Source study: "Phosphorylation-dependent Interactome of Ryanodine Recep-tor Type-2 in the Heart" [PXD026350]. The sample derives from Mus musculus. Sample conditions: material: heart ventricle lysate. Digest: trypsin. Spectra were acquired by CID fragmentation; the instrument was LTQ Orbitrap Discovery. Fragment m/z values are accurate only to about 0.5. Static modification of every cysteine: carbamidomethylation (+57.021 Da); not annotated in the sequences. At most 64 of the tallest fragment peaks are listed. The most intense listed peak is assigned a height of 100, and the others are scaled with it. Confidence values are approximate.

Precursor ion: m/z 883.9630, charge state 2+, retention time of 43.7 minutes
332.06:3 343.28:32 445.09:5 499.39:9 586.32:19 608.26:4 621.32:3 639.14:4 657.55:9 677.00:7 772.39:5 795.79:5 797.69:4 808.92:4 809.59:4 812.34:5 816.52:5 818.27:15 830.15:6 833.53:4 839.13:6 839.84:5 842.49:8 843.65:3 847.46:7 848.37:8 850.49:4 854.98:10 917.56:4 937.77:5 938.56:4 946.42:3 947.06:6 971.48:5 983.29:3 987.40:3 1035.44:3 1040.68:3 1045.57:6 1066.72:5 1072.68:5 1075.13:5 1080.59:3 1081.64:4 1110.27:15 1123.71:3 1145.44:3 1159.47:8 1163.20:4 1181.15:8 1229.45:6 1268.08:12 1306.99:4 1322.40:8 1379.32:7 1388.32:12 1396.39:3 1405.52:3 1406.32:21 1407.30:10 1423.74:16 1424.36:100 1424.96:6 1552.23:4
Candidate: LW[+31.9898]IYSTSNLASGVPAR, 85%
Modified residues: dioxidation on W2; Calculated monoisotopic mass: 1765.8999 Da; Bond coverage: 9 of 15; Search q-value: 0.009; Neutral mass: 1765.911 Da
Assigned peaks: 343.28 y(3); 499.39 y(5); 586.32 y(6); 657.55 y(7); 971.48 y(10); 1072.68 y(11); 1159.47 y(12); 332.06 b(2); 445.09 b(3); 608.26 b(4); 1110.27 b(9); 1424.36 b(13); 818.27 y(15)-H2O(2+)